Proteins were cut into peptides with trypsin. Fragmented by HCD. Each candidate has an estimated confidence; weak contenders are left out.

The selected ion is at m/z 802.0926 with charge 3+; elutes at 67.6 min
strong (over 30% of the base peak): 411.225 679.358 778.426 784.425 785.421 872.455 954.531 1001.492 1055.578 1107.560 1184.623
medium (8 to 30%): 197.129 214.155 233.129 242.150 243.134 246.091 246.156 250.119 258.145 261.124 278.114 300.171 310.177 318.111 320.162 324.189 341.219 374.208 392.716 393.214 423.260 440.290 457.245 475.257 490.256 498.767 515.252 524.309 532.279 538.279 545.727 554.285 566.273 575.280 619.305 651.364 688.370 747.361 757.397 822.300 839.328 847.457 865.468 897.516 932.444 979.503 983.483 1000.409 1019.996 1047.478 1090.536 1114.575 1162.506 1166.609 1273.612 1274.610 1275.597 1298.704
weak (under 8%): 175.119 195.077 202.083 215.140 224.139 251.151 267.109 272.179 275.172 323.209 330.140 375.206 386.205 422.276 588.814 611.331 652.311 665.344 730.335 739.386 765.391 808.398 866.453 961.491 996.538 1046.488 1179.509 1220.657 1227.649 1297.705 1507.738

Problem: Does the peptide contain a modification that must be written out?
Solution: No.

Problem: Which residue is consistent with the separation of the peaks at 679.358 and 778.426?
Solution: The difference is 99.068, which corresponds to valine (V), residue mass 99.068.

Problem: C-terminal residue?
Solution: K, that is, lysine.

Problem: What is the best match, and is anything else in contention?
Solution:
- LWEHIVSNQIETGLPYITYK | 0.99

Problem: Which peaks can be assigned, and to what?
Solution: 784.425 -> y6, 1107.560 -> b9, 1184.623 -> y10, 1055.578 -> y9, 679.358 -> b5, 411.225 -> y3, 778.426 -> b6, 954.531 -> y8, 566.273 -> b4, 554.285 -> b9^2+, 374.208 -> internal LPY, 524.309 -> y4, 979.503 -> b8, 475.257 -> internal PYIT, 1166.609 -> y10-H2O, 393.214 -> y3-H2O, 651.364 -> a5, 310.177 -> y2, 490.256 -> b8^2+, 300.171 -> b2, 392.716 -> y6^2+, 897.516 -> y7, 538.279 -> a4, 1090.536 -> b9-NH3, 1298.704 -> y11 isotope, 330.140 -> internal SNQ, 1297.705 -> y11, 961.491 -> b8-H2O, 272.179 -> a2
Probably co-isolated: QLVVMGEMNYGENTIHININGQQSQEQK, charge 4, m/z 801.39; its peaks: 242.150 -> b2, 275.172 -> y2, 341.219 -> b3, 440.290 -> b4, 619.305 -> y5, 747.361 -> y6, 757.397 -> b7, 932.444 -> y8, 1046.488 -> y9, 1273.612 -> y11